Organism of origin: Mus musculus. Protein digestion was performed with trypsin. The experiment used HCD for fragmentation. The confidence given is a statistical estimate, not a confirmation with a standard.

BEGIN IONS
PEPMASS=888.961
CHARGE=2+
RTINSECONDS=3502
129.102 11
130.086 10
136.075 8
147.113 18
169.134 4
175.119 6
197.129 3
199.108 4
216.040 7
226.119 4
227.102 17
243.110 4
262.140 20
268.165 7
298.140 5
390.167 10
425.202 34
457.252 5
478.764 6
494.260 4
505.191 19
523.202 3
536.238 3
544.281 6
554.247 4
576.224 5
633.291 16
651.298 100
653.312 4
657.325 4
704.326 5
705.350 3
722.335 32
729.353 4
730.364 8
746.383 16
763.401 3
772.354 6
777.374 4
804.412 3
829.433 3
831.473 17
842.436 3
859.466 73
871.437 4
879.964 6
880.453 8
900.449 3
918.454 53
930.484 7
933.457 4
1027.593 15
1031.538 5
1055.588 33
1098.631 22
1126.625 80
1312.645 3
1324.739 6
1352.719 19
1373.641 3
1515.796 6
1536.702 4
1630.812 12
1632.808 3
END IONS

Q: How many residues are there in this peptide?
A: The peptide is 15 residues long.

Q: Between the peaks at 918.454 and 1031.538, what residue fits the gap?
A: The spacing of 113.084 matches leucine or isoleucine (L/I), whose residue mass is 113.084.

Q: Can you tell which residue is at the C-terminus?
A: Lysine [K].

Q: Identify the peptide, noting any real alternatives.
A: {"FAREEIIPVAPEYDK": "99%"}

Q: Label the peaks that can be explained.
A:
147.11	y1+
262.14	y2+
425.20	y3+
554.25	y4+
651.30	y5+
722.34	y6+
918.45	y8+
1031.54	y9+
746.38	b6+
859.47	b7+
478.76	b8++
1055.59	b9+
1126.63	b10+
1352.72	b12+
1515.80	b13+
1630.81	b14+
129.10	y1-H2O+
130.09	y1-NH3+
536.24	y4-H2O+
704.33	y6-H2O+
900.45	y8-H2O+
729.35	b6-NH3+
842.44	b7-NH3+
831.47	a7+
1027.59	a9+
1098.63	a10+
879.96	parent-H2O++
880.45	parent-NH3++
169.13	int(PV-CO)
197.13	int(PV)
199.11	int(PE-CO)
227.10	int(PE)
268.17	int(PVA)
298.14	int(APE)
390.17	int(PEY)
494.26	int(PVAPE)
505.19	int(PEYD)
657.33	int(PVAPEY)
136.08	Imm-Y